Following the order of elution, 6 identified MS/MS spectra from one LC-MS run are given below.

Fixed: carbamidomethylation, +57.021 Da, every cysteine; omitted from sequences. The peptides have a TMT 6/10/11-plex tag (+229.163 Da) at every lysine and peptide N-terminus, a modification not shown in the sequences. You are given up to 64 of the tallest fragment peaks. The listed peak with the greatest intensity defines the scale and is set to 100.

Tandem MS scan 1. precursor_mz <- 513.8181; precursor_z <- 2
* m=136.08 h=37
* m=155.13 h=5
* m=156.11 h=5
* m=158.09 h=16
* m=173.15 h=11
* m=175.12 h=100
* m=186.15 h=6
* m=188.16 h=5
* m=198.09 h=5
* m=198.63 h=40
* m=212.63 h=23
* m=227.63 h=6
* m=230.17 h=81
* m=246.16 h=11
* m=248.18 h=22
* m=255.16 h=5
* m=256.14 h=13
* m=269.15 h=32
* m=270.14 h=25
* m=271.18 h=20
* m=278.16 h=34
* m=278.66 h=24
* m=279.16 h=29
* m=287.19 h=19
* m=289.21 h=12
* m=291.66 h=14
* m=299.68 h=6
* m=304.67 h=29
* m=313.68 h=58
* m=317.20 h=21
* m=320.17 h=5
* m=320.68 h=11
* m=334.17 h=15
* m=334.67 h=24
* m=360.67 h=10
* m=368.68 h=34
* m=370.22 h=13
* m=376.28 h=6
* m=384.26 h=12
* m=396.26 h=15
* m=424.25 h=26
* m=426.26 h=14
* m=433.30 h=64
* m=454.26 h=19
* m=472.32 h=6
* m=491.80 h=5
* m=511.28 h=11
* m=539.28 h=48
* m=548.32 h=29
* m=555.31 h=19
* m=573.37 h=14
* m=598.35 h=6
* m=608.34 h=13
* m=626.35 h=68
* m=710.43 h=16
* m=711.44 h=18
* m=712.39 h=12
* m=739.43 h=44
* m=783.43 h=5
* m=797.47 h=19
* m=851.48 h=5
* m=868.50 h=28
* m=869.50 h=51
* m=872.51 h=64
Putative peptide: SHTALLR
Confidence: 0.99
Theoretical neutral mass: 1025.6185 Da; Protein's organism: Homo sapiens
Peak identities:
* m=136.08 h=37 [?]
* m=155.13 h=5 [?]
* m=156.11 h=5 [?]
* m=158.09 h=16 [y1-NH3]
* m=173.15 h=11 [?]
* m=175.12 h=100 [y1]
* m=186.15 h=6 [?]
* m=188.16 h=5 [?]
* m=198.09 h=5 [?]
* m=198.63 h=40 [?]
* m=212.63 h=23 [?]
* m=227.63 h=6 [?]
* m=230.17 h=81 [cleaved tag]
* m=246.16 h=11 [?]
* m=248.18 h=22 [?]
* m=255.16 h=5 [?]
* m=256.14 h=13 [?]
* m=269.15 h=32 [?]
* m=270.14 h=25 [?]
* m=271.18 h=20 [y2-NH3]
* m=278.16 h=34 [?]
* m=278.66 h=24 [?]
* m=279.16 h=29 [?]
* m=287.19 h=19 [y5^2]
* m=289.21 h=12 [a1]
* m=291.66 h=14 [?]
* m=299.68 h=6 [?]
* m=304.67 h=29 [b4-H2O^2]
* m=313.68 h=58 [b4^2]
* m=317.20 h=21 [b1]
* m=320.17 h=5 [?]
* m=320.68 h=11 [?]
* m=334.17 h=15 [?]
* m=334.67 h=24 [?]
* m=360.67 h=10 [?]
* m=368.68 h=34 [?]
* m=370.22 h=13 [b5^2]
* m=376.28 h=6 [?]
* m=384.26 h=12 [y3-NH3]
* m=396.26 h=15 [?]
* m=424.25 h=26 [?]
* m=426.26 h=14 [a2]
* m=433.30 h=64 [?]
* m=454.26 h=19 [b2]
* m=472.32 h=6 [y4]
* m=491.80 h=5 [?]
* m=511.28 h=11 [?]
* m=539.28 h=48 [?]
* m=548.32 h=29 [?]
* m=555.31 h=19 [b3]
* m=573.37 h=14 [y5]
* m=598.35 h=6 [a4]
* m=608.34 h=13 [b4-H2O]
* m=626.35 h=68 [b4]
* m=710.43 h=16 [y6]
* m=711.44 h=18 [a5]
* m=712.39 h=12 [?]
* m=739.43 h=44 [b5]
* m=783.43 h=5 [?]
* m=797.47 h=19 [?]
* m=851.48 h=5 [?]
* m=868.50 h=28 [?]
* m=869.50 h=51 [?]
* m=872.51 h=64 [?]

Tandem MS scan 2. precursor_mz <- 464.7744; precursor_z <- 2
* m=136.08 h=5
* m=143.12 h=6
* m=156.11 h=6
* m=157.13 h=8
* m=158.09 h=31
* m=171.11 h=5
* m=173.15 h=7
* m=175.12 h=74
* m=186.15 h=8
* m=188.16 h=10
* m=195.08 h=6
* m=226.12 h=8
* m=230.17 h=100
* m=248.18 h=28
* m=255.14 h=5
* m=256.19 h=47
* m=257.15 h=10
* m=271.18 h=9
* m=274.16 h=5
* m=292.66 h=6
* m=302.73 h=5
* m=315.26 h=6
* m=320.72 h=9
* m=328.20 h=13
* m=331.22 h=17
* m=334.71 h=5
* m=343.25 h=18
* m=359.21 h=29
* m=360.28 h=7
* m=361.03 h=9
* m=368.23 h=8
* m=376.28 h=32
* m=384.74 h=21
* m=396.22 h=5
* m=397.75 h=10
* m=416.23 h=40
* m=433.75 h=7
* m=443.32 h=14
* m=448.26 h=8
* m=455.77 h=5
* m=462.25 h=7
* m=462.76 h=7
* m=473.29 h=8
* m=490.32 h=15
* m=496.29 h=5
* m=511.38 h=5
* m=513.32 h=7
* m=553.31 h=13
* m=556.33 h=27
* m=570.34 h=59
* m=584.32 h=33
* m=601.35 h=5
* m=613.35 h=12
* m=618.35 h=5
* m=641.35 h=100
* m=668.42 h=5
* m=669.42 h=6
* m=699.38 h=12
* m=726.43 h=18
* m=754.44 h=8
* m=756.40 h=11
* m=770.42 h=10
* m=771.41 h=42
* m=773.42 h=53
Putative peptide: EGPAGLR
Confidence: 0.95
Theoretical neutral mass: 927.5341 Da; Protein's organism: Homo sapiens
Peak identities:
* m=136.08 h=5 [?]
* m=143.12 h=6 [?]
* m=156.11 h=6 [?]
* m=157.13 h=8 [?]
* m=158.09 h=31 [y1-NH3]
* m=171.11 h=5 [?]
* m=173.15 h=7 [?]
* m=175.12 h=74 [y1]
* m=186.15 h=8 [?]
* m=188.16 h=10 [?]
* m=195.08 h=6 [?]
* m=226.12 h=8 [internal-GPA]
* m=230.17 h=100 [cleaved tag]
* m=248.18 h=28 [?]
* m=255.14 h=5 [?]
* m=256.19 h=47 [?]
* m=257.15 h=10 [?]
* m=271.18 h=9 [y2-NH3]
* m=274.16 h=5 [?]
* m=292.66 h=6 [?]
* m=302.73 h=5 [?]
* m=315.26 h=6 [?]
* m=320.72 h=9 [?]
* m=328.20 h=13 [y3-NH3]
* m=331.22 h=17 [a1]
* m=334.71 h=5 [?]
* m=343.25 h=18 [?]
* m=359.21 h=29 [b1]
* m=360.28 h=7 [?]
* m=361.03 h=9 [?]
* m=368.23 h=8 [?]
* m=376.28 h=32 [?]
* m=384.74 h=21 [?]
* m=396.22 h=5 [?]
* m=397.75 h=10 [?]
* m=416.23 h=40 [b2]
* m=433.75 h=7 [?]
* m=443.32 h=14 [?]
* m=448.26 h=8 [?]
* m=455.77 h=5 [p-H2O^2]
* m=462.25 h=7 [?]
* m=462.76 h=7 [?]
* m=473.29 h=8 [?]
* m=490.32 h=15 [?]
* m=496.29 h=5 [y5-NH3]
* m=511.38 h=5 [?]
* m=513.32 h=7 [y5]
* m=553.31 h=13 [y6-NH3]
* m=556.33 h=27 [a4]
* m=570.34 h=59 [y6]
* m=584.32 h=33 [b4]
* m=601.35 h=5 [?]
* m=613.35 h=12 [a5]
* m=618.35 h=5 [?]
* m=641.35 h=100 [b5]
* m=668.42 h=5 [?]
* m=669.42 h=6 [?]
* m=699.38 h=12 [?]
* m=726.43 h=18 [?]
* m=754.44 h=8 [?]
* m=756.40 h=11 [?]
* m=770.42 h=10 [?]
* m=771.41 h=42 [?]
* m=773.42 h=53 [?]

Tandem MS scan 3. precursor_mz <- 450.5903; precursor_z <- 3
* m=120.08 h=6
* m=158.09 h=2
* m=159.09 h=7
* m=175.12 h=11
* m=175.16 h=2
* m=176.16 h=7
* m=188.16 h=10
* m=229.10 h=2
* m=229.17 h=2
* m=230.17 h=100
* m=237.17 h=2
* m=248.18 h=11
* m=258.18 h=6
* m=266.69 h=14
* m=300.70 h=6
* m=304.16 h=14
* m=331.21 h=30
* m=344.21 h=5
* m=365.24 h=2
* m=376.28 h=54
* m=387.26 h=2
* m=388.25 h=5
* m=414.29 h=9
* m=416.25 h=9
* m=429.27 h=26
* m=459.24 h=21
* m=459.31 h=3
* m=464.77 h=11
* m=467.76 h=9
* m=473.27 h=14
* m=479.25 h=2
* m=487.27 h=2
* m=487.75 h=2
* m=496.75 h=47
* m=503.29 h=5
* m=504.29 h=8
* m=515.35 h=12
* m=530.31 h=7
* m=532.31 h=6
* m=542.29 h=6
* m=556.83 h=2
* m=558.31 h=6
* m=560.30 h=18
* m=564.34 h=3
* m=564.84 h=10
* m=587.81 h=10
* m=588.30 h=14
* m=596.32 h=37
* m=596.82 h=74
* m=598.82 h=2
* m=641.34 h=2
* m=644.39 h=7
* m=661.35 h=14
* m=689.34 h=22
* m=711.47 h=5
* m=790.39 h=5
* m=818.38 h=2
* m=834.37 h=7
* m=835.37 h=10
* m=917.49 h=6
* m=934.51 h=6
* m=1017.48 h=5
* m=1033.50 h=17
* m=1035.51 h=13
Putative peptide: WGSEERK
Confidence: 0.99
Theoretical neutral mass: 1348.7505 Da; Protein's organism: Homo sapiens
Peak identities:
* m=120.08 h=6 [?]
* m=158.09 h=2 [?]
* m=159.09 h=7 [W immonium]
* m=175.12 h=11 [?]
* m=175.16 h=2 [?]
* m=176.16 h=7 [?]
* m=188.16 h=10 [?]
* m=229.10 h=2 [?]
* m=229.17 h=2 [?]
* m=230.17 h=100 [cleaved tag]
* m=237.17 h=2 [?]
* m=248.18 h=11 [?]
* m=258.18 h=6 [y2-NH3^2]
* m=266.69 h=14 [y2^2]
* m=300.70 h=6 [?]
* m=304.16 h=14 [?]
* m=331.21 h=30 [y3^2]
* m=344.21 h=5 [?]
* m=365.24 h=2 [?]
* m=376.28 h=54 [y1]
* m=387.26 h=2 [?]
* m=388.25 h=5 [a1]
* m=414.29 h=9 [?]
* m=416.25 h=9 [b1]
* m=429.27 h=26 [?]
* m=459.24 h=21 [?]
* m=459.31 h=3 [?]
* m=464.77 h=11 [?]
* m=467.76 h=9 [y6^2]
* m=473.27 h=14 [b2]
* m=479.25 h=2 [?]
* m=487.27 h=2 [?]
* m=487.75 h=2 [b6^2]
* m=496.75 h=47 [?]
* m=503.29 h=5 [?]
* m=504.29 h=8 [?]
* m=515.35 h=12 [y2-NH3]
* m=530.31 h=7 [?]
* m=532.31 h=6 [a3]
* m=542.29 h=6 [b3-H2O]
* m=556.83 h=2 [?]
* m=558.31 h=6 [?]
* m=560.30 h=18 [b3]
* m=564.34 h=3 [?]
* m=564.84 h=10 [?]
* m=587.81 h=10 [?]
* m=588.30 h=14 [?]
* m=596.32 h=37 [?]
* m=596.82 h=74 [?]
* m=598.82 h=2 [?]
* m=641.34 h=2 [?]
* m=644.39 h=7 [y3-NH3]
* m=661.35 h=14 [a4]
* m=689.34 h=22 [b4]
* m=711.47 h=5 [?]
* m=790.39 h=5 [a5]
* m=818.38 h=2 [b5]
* m=834.37 h=7 [?]
* m=835.37 h=10 [?]
* m=917.49 h=6 [y6-NH3]
* m=934.51 h=6 [y6]
* m=1017.48 h=5 [?]
* m=1033.50 h=17 [?]
* m=1035.51 h=13 [?]

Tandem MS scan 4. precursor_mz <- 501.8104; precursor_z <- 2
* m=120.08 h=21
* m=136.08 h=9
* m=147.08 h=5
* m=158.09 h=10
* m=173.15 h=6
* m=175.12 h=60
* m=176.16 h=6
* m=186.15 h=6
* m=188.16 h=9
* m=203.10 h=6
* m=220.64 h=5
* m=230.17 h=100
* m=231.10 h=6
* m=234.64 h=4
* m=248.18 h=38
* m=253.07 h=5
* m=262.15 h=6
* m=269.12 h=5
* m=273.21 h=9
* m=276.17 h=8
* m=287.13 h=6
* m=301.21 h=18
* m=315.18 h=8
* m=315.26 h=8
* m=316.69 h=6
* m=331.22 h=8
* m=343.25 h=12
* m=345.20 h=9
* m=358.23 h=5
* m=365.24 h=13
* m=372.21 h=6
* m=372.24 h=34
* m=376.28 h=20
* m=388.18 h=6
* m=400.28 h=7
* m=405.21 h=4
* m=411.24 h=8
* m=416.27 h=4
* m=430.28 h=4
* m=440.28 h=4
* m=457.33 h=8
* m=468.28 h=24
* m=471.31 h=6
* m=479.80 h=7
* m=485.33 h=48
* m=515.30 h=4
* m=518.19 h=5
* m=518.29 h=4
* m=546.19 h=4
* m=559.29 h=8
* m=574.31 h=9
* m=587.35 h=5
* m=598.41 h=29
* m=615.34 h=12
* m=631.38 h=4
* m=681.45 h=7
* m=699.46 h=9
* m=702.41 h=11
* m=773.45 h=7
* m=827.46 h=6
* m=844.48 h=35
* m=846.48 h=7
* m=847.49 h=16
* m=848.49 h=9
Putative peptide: AALLTER
Confidence: 0.99
Theoretical neutral mass: 1001.6072 Da
Peak identities:
* m=120.08 h=21 [?]
* m=136.08 h=9 [?]
* m=147.08 h=5 [?]
* m=158.09 h=10 [y1-NH3]
* m=173.15 h=6 [?]
* m=175.12 h=60 [y1]
* m=176.16 h=6 [?]
* m=186.15 h=6 [?]
* m=188.16 h=9 [?]
* m=203.10 h=6 [?]
* m=220.64 h=5 [?]
* m=230.17 h=100 [cleaved tag]
* m=231.10 h=6 [?]
* m=234.64 h=4 [?]
* m=248.18 h=38 [?]
* m=253.07 h=5 [?]
* m=262.15 h=6 [?]
* m=269.12 h=5 [?]
* m=273.21 h=9 [a1]
* m=276.17 h=8 [?]
* m=287.13 h=6 [y2-NH3]
* m=301.21 h=18 [b1]
* m=315.18 h=8 [?]
* m=315.26 h=8 [?]
* m=316.69 h=6 [?]
* m=331.22 h=8 [?]
* m=343.25 h=12 [?]
* m=345.20 h=9 [?]
* m=358.23 h=5 [?]
* m=365.24 h=13 [?]
* m=372.21 h=6 [?]
* m=372.24 h=34 [b2]
* m=376.28 h=20 [?]
* m=388.18 h=6 [y3-NH3]
* m=400.28 h=7 [?]
* m=405.21 h=4 [y3]
* m=411.24 h=8 [?]
* m=416.27 h=4 [?]
* m=430.28 h=4 [?]
* m=440.28 h=4 [?]
* m=457.33 h=8 [a3]
* m=468.28 h=24 [?]
* m=471.31 h=6 [?]
* m=479.80 h=7 [?]
* m=485.33 h=48 [b3]
* m=515.30 h=4 [?]
* m=518.19 h=5 [?]
* m=518.29 h=4 [y4]
* m=546.19 h=4 [?]
* m=559.29 h=8 [?]
* m=574.31 h=9 [?]
* m=587.35 h=5 [?]
* m=598.41 h=29 [b4]
* m=615.34 h=12 [?]
* m=631.38 h=4 [y5]
* m=681.45 h=7 [b5-H2O]
* m=699.46 h=9 [b5]
* m=702.41 h=11 [y6]
* m=773.45 h=7 [?]
* m=827.46 h=6 [?]
* m=844.48 h=35 [?]
* m=846.48 h=7 [?]
* m=847.49 h=16 [?]
* m=848.49 h=9 [?]

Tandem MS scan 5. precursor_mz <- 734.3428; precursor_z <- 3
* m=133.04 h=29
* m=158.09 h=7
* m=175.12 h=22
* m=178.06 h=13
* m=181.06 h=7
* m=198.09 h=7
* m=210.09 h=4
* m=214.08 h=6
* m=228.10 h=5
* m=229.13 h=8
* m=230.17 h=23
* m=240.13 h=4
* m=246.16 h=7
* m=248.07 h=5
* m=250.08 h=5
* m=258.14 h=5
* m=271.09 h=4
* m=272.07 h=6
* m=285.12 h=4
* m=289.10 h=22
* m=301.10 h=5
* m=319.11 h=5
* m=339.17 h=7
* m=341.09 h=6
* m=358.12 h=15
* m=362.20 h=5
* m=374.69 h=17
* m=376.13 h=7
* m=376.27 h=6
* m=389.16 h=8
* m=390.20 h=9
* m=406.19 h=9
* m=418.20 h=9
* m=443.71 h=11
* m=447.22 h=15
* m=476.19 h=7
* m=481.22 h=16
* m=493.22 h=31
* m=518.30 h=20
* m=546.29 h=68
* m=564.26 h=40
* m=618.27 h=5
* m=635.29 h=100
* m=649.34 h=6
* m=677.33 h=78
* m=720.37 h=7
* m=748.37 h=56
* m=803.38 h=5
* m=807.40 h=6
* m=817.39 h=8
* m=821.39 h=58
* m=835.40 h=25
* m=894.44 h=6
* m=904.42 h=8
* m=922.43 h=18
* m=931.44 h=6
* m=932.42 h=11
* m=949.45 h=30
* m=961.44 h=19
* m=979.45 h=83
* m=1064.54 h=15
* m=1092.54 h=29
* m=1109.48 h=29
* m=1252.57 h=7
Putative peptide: CGVMASSGLCQSVAASCAR
Confidence: 0.99
Theoretical neutral mass: 2200.0060 Da; Protein's organism: Homo sapiens
Peak identities:
* m=133.04 h=29 [C(cam) immonium]
* m=158.09 h=7 [y1-NH3]
* m=175.12 h=22 [y1]
* m=178.06 h=13 [?]
* m=181.06 h=7 [?]
* m=198.09 h=7 [?]
* m=210.09 h=4 [?]
* m=214.08 h=6 [?]
* m=228.10 h=5 [?]
* m=229.13 h=8 [y2-NH3]
* m=230.17 h=23 [cleaved tag]
* m=240.13 h=4 [internal-SGL-H2O]
* m=246.16 h=7 [y2]
* m=248.07 h=5 [internal-SC]
* m=250.08 h=5 [?]
* m=258.14 h=5 [internal-SGL]
* m=271.09 h=4 [?]
* m=272.07 h=6 [?]
* m=285.12 h=4 [?]
* m=289.10 h=22 [internal-CQ]
* m=301.10 h=5 [internal-ASC-H2O]
* m=319.11 h=5 [internal-ASC]
* m=339.17 h=7 [?]
* m=341.09 h=6 [?]
* m=358.12 h=15 [internal-CQS-H2O]
* m=362.20 h=5 [a1]
* m=374.69 h=17 [?]
* m=376.13 h=7 [internal-CQS]
* m=376.27 h=6 [?]
* m=389.16 h=8 [y3-NH3]
* m=390.20 h=9 [b1]
* m=406.19 h=9 [y3]
* m=418.20 h=9 [?]
* m=443.71 h=11 [?]
* m=447.22 h=15 [b2]
* m=476.19 h=7 [y4-NH3]
* m=481.22 h=16 [?]
* m=493.22 h=31 [y4]
* m=518.30 h=20 [a3]
* m=546.29 h=68 [b3]
* m=564.26 h=40 [y5]
* m=618.27 h=5 [y6-NH3]
* m=635.29 h=100 [y6]
* m=649.34 h=6 [a4]
* m=677.33 h=78 [b4]
* m=720.37 h=7 [a5]
* m=748.37 h=56 [b5]
* m=803.38 h=5 [y8-H2O]
* m=807.40 h=6 [a6]
* m=817.39 h=8 [b6-H2O]
* m=821.39 h=58 [y8]
* m=835.40 h=25 [b6]
* m=894.44 h=6 [a7]
* m=904.42 h=8 [b7-H2O]
* m=922.43 h=18 [b7]
* m=931.44 h=6 [y9-H2O]
* m=932.42 h=11 [y9-NH3]
* m=949.45 h=30 [y9]
* m=961.44 h=19 [b8-H2O]
* m=979.45 h=83 [b8]
* m=1064.54 h=15 [a9]
* m=1092.54 h=29 [b9]
* m=1109.48 h=29 [y10]
* m=1252.57 h=7 [b10]

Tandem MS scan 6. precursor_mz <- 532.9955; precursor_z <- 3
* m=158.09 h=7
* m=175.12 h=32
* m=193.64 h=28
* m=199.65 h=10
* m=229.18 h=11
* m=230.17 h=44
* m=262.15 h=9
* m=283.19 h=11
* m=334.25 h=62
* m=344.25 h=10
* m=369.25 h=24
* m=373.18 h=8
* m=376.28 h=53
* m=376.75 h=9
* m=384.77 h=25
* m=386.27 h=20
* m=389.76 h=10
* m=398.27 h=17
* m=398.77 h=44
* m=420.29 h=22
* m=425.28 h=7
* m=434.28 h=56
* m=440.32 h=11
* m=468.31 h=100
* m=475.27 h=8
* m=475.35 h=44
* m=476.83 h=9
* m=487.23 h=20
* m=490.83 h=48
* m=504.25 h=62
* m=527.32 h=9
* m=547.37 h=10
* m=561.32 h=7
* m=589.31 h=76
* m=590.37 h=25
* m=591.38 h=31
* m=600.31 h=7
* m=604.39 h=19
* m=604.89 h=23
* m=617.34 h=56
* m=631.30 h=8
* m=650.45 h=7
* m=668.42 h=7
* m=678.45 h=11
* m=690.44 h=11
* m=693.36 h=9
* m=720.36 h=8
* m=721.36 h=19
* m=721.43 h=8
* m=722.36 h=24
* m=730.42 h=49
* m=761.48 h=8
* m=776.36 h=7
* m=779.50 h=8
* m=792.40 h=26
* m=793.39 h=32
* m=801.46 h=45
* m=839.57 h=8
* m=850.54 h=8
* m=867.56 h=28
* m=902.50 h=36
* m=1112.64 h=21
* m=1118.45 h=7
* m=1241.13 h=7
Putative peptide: RVPLTALLNQSR
Confidence: 0.99
Theoretical neutral mass: 1595.9674 Da; Protein's organism: Homo sapiens
Peak identities:
* m=158.09 h=7 [y1-NH3]
* m=175.12 h=32 [y1]
* m=193.64 h=28 [b1^2]
* m=199.65 h=10 [?]
* m=229.18 h=11 [?]
* m=230.17 h=44 [cleaved tag]
* m=262.15 h=9 [y2]
* m=283.19 h=11 [b3-NH3^2]
* m=334.25 h=62 [?]
* m=344.25 h=10 [?]
* m=369.25 h=24 [?]
* m=373.18 h=8 [y3-NH3]
* m=376.28 h=53 [?]
* m=376.75 h=9 [?]
* m=384.77 h=25 [?]
* m=386.27 h=20 [b1]
* m=389.76 h=10 [b5-H2O^2]
* m=398.27 h=17 [?]
* m=398.77 h=44 [b5^2]
* m=420.29 h=22 [?]
* m=425.28 h=7 [b6-H2O^2]
* m=434.28 h=56 [b6^2]
* m=440.32 h=11 [?]
* m=468.31 h=100 [b2-NH3]
* m=475.27 h=8 [?]
* m=475.35 h=44 [?]
* m=476.83 h=9 [?]
* m=487.23 h=20 [y4-NH3]
* m=490.83 h=48 [b7^2]
* m=504.25 h=62 [y4]
* m=527.32 h=9 [p-NH3^3]
* m=547.37 h=10 [b8^2]
* m=561.32 h=7 [?]
* m=589.31 h=76 [?]
* m=590.37 h=25 [?]
* m=591.38 h=31 [?]
* m=600.31 h=7 [y5-NH3]
* m=604.39 h=19 [b9^2]
* m=604.89 h=23 [b9^2+i]
* m=617.34 h=56 [y5]
* m=631.30 h=8 [?]
* m=650.45 h=7 [?]
* m=668.42 h=7 [b10^2]
* m=678.45 h=11 [b4-NH3]
* m=690.44 h=11 [?]
* m=693.36 h=9 [?]
* m=720.36 h=8 [?]
* m=721.36 h=19 [?]
* m=721.43 h=8 [?]
* m=722.36 h=24 [?]
* m=730.42 h=49 [y6]
* m=761.48 h=8 [?]
* m=776.36 h=7 [?]
* m=779.50 h=8 [b5-NH3]
* m=792.40 h=26 [?]
* m=793.39 h=32 [?]
* m=801.46 h=45 [y7]
* m=839.57 h=8 [a6]
* m=850.54 h=8 [b6-NH3]
* m=867.56 h=28 [b6]
* m=902.50 h=36 [y8]
* m=1112.64 h=21 [y10]
* m=1118.45 h=7 [?]
* m=1241.13 h=7 [?]
Likely also present: SASNMAIVDVK (3+, m/z 531.64): y1 376.28, b3 475.27, y2 475.35, b4 589.31, y3 590.37, b5 720.36

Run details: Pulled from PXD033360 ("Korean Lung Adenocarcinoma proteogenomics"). Taxon: Homo sapiens. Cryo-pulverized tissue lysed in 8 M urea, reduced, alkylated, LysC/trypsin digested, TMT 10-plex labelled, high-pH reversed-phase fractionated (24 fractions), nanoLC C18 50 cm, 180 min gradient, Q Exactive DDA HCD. The sample: material: lung tissue; clinical group: never-smoker lung adenocarcinoma without EGFR or ALK alteration; extract: tryptic peptides, high-pH reversed-phase fraction, global proteome; fraction: 21. Enzymatic digestion was performed using trypsin. Recorded with HCD fragmentation (instrument: Q Exactive).